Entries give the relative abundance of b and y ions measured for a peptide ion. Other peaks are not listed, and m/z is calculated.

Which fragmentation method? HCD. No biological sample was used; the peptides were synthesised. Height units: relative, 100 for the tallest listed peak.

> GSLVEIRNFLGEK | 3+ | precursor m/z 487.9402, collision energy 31
145.061	7	b2
147.113	12	y1
258.145	6	b3
276.155	2	y2
333.177	10	y3
357.213	1	b4
432.240	2	y7++
446.261	3	y4
488.782	23	y8++
553.304	54	y9++
593.833	2	b11++
602.838	100	y10++
659.380	39	y11++
707.372	1	y6
1105.600	1	y9

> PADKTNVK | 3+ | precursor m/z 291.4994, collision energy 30
147.113	100	y1
169.097	37	b2
246.181	46	y2
284.124	43	b3
295.187	25	y5++
352.701	34	y6++
360.224	29	y3
388.219	19	y7++
461.272	78	y4
513.267	13	b5
589.367	33	y5
704.394	19	y6

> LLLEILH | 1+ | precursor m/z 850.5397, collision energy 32
156.077	51	y1
227.175	40	b2
269.161	48	y2
340.259	30	b3
382.245	19	y3
469.302	100	b4
511.287	8	y4
582.386	39	b5
624.372	9	y5
695.470	8	b6

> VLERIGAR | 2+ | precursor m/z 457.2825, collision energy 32
175.119	100	y1
213.160	47	b2
246.156	2	y2
286.685	76	y5++
303.178	33	y3
351.206	16	y6++
407.748	29	y7++
416.262	56	y4
498.303	20	b4
611.388	5	b5
668.409	11	b6
701.405	7	y6
739.446	47	b7
814.489	4	y7

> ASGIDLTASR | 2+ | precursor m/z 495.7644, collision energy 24
159.076	18	b2
175.119	2	y1
216.098	8	b3
262.151	5	y2
329.182	14	b4
333.188	13	y3
388.219	4	y7++
416.730	4	y8++
434.236	35	y4
444.209	7	b5
460.246	12	y9++
547.320	24	y5
557.293	3	b6
658.341	1	b7
662.347	100	y6
775.431	7	y7
832.452	32	y8
919.484	3	y9

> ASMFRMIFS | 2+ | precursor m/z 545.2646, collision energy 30
106.050	25	y1
159.076	18	b2
253.118	66	y2
290.117	2	b3
297.147	4	b5++
362.667	6	b6++
419.209	3	b7++
466.230	1	y7++
593.286	14	b5
653.344	12	y5
724.327	39	b6
800.412	37	y6
837.411	100	b7
931.453	35	y7
984.479	21	b8
1018.485	11	y8

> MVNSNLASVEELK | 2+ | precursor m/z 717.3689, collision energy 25
147.113	9	y1
231.116	57	b2
260.197	12	y2
345.159	26	b3
389.239	9	y3
432.191	10	b4
518.282	21	y4
546.234	9	b5
602.314	17	y11++
617.350	12	y5
651.849	10	y12++
659.318	19	b6
704.383	52	y6
730.355	6	b7
775.420	100	y7
817.387	2	b8
888.504	40	y8
916.456	1	b9
1002.547	34	y9
1045.498	1	b10
1089.579	40	y10
1174.541	2	b11
1203.622	97	y11
1287.625	1	b12
1302.690	6	y12

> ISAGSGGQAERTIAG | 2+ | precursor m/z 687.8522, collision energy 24
147.076	12	y2
201.123	30	b2
260.160	6	y3
272.160	4	b3
329.182	10	b4
361.208	4	y4
416.214	9	b5
473.235	5	b6
507.752	6	b11++
517.309	20	y5
523.765	3	y11++
530.257	3	b7
552.276	9	y12++
558.276	100	b12++
587.794	41	y13++
614.818	76	b13++
631.310	22	y14++
646.352	19	y6
650.336	53	b14++
658.315	9	b8
717.389	29	y7
729.353	5	b9
845.448	8	y8
858.395	5	b10
902.469	18	y9
959.490	38	y10
1014.496	6	b11
1046.522	18	y11
1103.544	29	y12
1115.544	14	b12
1174.581	18	y13
1228.628	5	b13
1261.613	13	y14

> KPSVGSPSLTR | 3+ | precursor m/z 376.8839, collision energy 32
157.097	13	b3++
175.119	27	y1
226.155	14	b2
276.167	28	y2
287.171	31	y5++
313.187	10	b3
389.251	43	y3
412.255	6	b4
452.248	2	y9++
469.277	22	b5
476.283	100	y4
556.309	40	b6
573.336	32	y5
717.389	1	y7
740.394	2	b8